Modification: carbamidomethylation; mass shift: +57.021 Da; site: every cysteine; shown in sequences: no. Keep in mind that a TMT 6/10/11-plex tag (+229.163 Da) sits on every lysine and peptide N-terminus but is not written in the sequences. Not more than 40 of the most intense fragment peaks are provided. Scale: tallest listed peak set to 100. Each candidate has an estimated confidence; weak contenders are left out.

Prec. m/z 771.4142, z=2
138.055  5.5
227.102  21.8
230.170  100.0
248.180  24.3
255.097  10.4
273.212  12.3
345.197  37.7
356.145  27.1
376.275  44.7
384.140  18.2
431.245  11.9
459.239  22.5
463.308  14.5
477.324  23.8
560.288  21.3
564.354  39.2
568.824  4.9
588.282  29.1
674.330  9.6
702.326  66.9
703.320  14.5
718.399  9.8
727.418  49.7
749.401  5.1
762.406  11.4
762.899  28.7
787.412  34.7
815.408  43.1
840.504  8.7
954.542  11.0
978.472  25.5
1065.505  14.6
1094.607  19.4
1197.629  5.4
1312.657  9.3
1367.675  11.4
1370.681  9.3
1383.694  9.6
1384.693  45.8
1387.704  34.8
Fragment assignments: 376.28 is y1; 477.32 is y2; 564.35 is y3; 727.42 is y4; 840.50 is y5; 954.54 is y6; 1197.63 is y8; 345.20 is b1; 459.24 is b2; 588.28 is b3; 702.33 is b4; 815.41 is b5; 978.47 is b6; 1065.51 is b7; 431.25 is a2; 560.29 is a3; 674.33 is a4; 787.41 is a5; 762.41 is precursor-H2O(2+); 762.90 is precursor-NH3(2+); 230.17 is cleaved tag
Peptide call: DNENIYSTK 0.99
Mods: only the fixed ones
Precursor mass error: -0.0 ppm
Matched intensity: 67%
Bonds covered: 8 of 8
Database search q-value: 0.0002
From protein: Ral GTPase-activating protein subunit alpha-2 (RALGAPA2, Q2PPJ7)
Location: 285-293
Residues the ladder does not order: none

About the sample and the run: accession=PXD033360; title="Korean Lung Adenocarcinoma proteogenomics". Species of origin: Homo sapiens. Sample details: material: lung tissue; clinical group: never-smoker lung adenocarcinoma without EGFR or ALK alteration; extract: tryptic peptides, high-pH reversed-phase fraction, global proteome; fraction: 1. Digestion enzyme: trypsin. Setup: Q Exactive, HCD.